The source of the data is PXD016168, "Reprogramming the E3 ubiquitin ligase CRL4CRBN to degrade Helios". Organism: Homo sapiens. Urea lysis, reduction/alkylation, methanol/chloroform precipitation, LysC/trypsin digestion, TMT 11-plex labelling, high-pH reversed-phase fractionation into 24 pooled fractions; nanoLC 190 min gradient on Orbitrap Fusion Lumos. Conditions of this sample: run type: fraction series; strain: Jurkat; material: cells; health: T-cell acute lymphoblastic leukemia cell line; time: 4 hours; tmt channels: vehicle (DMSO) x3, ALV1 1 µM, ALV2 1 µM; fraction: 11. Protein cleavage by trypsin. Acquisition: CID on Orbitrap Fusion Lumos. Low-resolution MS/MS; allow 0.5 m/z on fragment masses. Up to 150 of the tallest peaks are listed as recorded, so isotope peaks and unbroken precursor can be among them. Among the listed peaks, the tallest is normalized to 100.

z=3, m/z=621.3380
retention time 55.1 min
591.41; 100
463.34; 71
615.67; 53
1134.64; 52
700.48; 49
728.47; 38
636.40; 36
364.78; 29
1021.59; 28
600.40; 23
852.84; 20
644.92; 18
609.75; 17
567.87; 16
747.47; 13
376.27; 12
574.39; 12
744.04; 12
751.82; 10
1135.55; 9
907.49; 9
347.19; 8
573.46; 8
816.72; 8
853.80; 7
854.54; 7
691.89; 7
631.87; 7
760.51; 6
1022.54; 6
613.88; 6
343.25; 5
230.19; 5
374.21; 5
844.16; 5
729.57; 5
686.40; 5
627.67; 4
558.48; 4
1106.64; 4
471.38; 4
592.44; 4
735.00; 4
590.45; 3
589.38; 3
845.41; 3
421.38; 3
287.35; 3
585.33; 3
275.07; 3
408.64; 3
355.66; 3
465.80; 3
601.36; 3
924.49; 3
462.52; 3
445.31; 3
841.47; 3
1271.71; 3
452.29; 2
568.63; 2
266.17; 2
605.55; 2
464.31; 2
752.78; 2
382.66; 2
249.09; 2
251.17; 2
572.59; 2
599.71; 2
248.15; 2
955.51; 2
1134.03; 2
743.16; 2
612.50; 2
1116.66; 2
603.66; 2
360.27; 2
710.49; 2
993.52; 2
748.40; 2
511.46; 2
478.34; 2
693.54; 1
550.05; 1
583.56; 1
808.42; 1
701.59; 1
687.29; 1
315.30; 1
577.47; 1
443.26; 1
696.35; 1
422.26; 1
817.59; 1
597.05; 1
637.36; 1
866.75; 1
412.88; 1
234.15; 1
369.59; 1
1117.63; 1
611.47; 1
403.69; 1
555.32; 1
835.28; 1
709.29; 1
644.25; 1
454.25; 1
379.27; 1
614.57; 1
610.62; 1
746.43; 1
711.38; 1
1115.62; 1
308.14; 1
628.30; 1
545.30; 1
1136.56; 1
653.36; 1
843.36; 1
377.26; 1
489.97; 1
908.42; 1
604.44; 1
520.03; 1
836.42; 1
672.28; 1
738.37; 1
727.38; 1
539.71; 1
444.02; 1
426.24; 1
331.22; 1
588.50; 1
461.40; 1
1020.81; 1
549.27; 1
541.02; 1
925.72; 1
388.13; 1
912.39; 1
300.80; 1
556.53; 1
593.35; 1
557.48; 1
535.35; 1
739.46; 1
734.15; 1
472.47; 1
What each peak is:
| m/z | ion |
|---|---|
| 376.27 | y1+ |
| 463.34 | y2+ |
| 591.41 | y3+ |
| 728.47 | y4+ |
| 364.78 | y4++ |
| 841.47 | y5+ |
| 421.38 | y5++ |
| 558.48 | y7++ |
| 631.87 | y8++ |
| 760.51 | y10++ |
| 343.25 | b1+ |
| 471.38 | b2+ |
| 600.40 | b3+ |
| 747.47 | b4+ |
| 907.49 | b5+ |
| 1021.59 | b6+ |
| 1134.64 | b7+ |
| 567.87 | b7++ |
| 1271.71 | b8+ |
| 636.40 | b8++ |
| 700.48 | b9++ |
| 744.04 | b10++ |
| 573.46 | y3-H2O+ |
| 574.39 | y3-NH3+ |
| 751.82 | y10-NH3++ or y10-H2O++ |
| 615.67 | precursor-H2O+++ |
| 377.26 | y1+ isotope |
| 464.31 | y2+ isotope |
| 472.47 | b2+ isotope |
| 592.44 | y3+ isotope |
| 601.36 | b3+ isotope |
| 729.57 | y4+ isotope |
| 748.40 | b4+ isotope |
| 908.42 | b5+ isotope |
| 1022.54 | b6+ isotope |
| 1135.55 | b7+ isotope |
Candidate sequences: {"[+229.1629]-IQEFC[+57.0215]NLHQSK[+229.1629]": 0.99}
Modified residues: a TMT 6/10/11-plex tag on the N-terminus, carbamidomethylation on C5 and a TMT 6/10/11-plex tag on K11
Molecular formula: C76[13C]8H134N20[15N]2O23S
Calculated mass: 1860.9922 Da
Error: -0.0 ppm
Matched intensity: 70%
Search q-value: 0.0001
From protein: Cytosolic Fe-S cluster assembly factor NUBP1 (NUBP1, P53384)
Position in protein: 303-313
Taxon: Homo sapiens